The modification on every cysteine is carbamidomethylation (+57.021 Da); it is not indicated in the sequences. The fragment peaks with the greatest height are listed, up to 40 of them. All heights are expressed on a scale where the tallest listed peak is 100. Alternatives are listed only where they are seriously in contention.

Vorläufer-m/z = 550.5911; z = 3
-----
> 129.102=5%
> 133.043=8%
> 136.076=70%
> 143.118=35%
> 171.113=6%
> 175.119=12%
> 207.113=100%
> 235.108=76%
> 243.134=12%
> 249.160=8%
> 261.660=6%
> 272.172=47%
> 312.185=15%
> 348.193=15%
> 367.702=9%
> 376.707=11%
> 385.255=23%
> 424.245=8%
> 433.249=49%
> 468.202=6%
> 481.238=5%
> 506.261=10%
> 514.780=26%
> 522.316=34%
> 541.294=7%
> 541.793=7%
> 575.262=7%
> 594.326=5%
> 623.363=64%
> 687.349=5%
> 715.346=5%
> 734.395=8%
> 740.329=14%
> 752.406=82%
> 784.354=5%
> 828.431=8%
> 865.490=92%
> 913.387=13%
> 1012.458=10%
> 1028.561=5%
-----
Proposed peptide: GLCGLHVEYDTTER
Estimated probability: 99%
Modifications: only the fixed ones
Chemical formula: C69H108N20O25S
Calculated monoisotopic mass: 1648.7515 Da
Intensity explained: 20%
Cleavages seen: 7 of 13
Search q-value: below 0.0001
From protein: C3/C5 convertase (LOC127363596, A0A8C4EH92)
Residues: 479-492
Taxon: Dicentrarchus labrax
Measured neutral mass: 1648.751 Da
Order not fixed by the main ion series: G1-L2, C3-L5, Y9-D10, T11-E13
Fragment assignments: imm(C(cam)) 133.043; imm(Y) 136.076; a2 143.118; b2 171.113; y1 175.119; y4 506.261; y9++ 575.262; y12++ 740.329; y6 784.354; y7 913.387; y8 1012.458

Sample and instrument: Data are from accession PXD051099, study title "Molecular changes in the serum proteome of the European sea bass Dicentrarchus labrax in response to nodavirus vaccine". Derived from Dicentrarchus labrax. Serum proteins run briefly into SDS-PAGE, excised as a single band, trypsin digested; peptides separated by reverse-phase nanoLC (Vanquish Neo) and analysed label-free on an Orbitrap Exploris 480. Sample conditions: material: blood serum. The proteins had been digested by trypsin. Which instrument? Orbitrap Exploris 480.